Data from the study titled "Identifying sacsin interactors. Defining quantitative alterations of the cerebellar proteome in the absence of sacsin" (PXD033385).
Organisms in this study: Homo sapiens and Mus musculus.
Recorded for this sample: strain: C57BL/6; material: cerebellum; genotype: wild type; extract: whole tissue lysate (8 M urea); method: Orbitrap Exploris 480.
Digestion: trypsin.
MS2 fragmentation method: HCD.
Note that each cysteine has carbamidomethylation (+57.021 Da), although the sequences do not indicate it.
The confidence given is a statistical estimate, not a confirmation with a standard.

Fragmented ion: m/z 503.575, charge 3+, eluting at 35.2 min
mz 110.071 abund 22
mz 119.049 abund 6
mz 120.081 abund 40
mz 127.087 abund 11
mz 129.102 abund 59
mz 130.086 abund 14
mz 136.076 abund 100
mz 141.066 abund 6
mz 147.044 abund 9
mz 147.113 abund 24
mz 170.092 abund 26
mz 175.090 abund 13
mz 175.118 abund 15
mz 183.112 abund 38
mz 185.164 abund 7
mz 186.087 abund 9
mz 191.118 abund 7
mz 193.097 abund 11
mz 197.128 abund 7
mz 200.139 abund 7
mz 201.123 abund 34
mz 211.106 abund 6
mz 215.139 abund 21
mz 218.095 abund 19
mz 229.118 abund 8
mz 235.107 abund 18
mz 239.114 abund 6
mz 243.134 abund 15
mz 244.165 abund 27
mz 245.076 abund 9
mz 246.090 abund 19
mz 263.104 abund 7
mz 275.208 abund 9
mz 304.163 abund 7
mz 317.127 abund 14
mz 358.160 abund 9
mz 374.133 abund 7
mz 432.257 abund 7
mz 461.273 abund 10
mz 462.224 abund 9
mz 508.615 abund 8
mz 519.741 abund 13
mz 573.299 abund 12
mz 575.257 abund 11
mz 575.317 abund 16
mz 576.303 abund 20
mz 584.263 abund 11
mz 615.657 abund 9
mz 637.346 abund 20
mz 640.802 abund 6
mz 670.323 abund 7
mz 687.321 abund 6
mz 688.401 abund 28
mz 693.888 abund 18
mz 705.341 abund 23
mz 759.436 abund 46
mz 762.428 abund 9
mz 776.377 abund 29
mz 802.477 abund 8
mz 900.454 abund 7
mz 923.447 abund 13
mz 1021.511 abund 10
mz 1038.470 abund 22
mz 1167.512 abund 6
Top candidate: EVLEDFAEDGEKK
P(correct): 99%
Competing matches: none close
Monoisotopic mass: 1507.7042 Da
Matched intensity: 36%
Bonds covered: 10 of 12
Order not fixed by the main ion series: E1-V2, G10-E11
Labelled peaks:
mz 110.071 abund 22 unassigned
mz 119.049 abund 6 unassigned
mz 120.081 abund 40 Imm-F
mz 127.087 abund 11 unassigned
mz 129.102 abund 59 y(1)-H2O
mz 130.086 abund 14 y(1)-NH3
mz 136.076 abund 100 unassigned
mz 141.066 abund 6 unassigned
mz 147.044 abund 9 unassigned
mz 147.113 abund 24 y(1)
mz 170.092 abund 26 unassigned
mz 175.090 abund 13 unassigned
mz 175.118 abund 15 unassigned
mz 183.112 abund 38 unassigned
mz 185.164 abund 7 unassigned
mz 186.087 abund 9 unassigned
mz 191.118 abund 7 unassigned
mz 193.097 abund 11 unassigned
mz 197.128 abund 7 unassigned
mz 200.139 abund 7 unassigned
mz 201.123 abund 34 a(2)
mz 211.106 abund 6 b(2)-H2O
mz 215.139 abund 21 unassigned
mz 218.095 abund 19 unassigned
mz 229.118 abund 8 b(2)
mz 235.107 abund 18 unassigned
mz 239.114 abund 6 unassigned
mz 243.134 abund 15 unassigned
mz 244.165 abund 27 unassigned
mz 245.076 abund 9 unassigned
mz 246.090 abund 19 unassigned
mz 263.104 abund 7 unassigned
mz 275.208 abund 9 y(2)
mz 304.163 abund 7 unassigned
mz 317.127 abund 14 unassigned
mz 358.160 abund 9 int LED
mz 374.133 abund 7 unassigned
mz 432.257 abund 7 unassigned
mz 461.273 abund 10 y(4)
mz 462.224 abund 9 y(8)(2+)
mz 508.615 abund 8 unassigned
mz 519.741 abund 13 y(9)(2+)
mz 573.299 abund 12 unassigned
mz 575.257 abund 11 y(10)-H2O(2+)
mz 575.317 abund 16 unassigned
mz 576.303 abund 20 y(5)
mz 584.263 abund 11 y(10)(2+)
mz 615.657 abund 9 unassigned
mz 637.346 abund 20 unassigned
mz 640.802 abund 6 y(11)(2+)
mz 670.323 abund 7 unassigned
mz 687.321 abund 6 y(6)-H2O
mz 688.401 abund 28 unassigned
mz 693.888 abund 18 unassigned
mz 705.341 abund 23 y(6)
mz 759.436 abund 46 unassigned
mz 762.428 abund 9 unassigned
mz 776.377 abund 29 y(7)
mz 802.477 abund 8 unassigned
mz 900.454 abund 7 unassigned
mz 923.447 abund 13 y(8)
mz 1021.511 abund 10 unassigned
mz 1038.470 abund 22 y(9)
mz 1167.512 abund 6 y(10)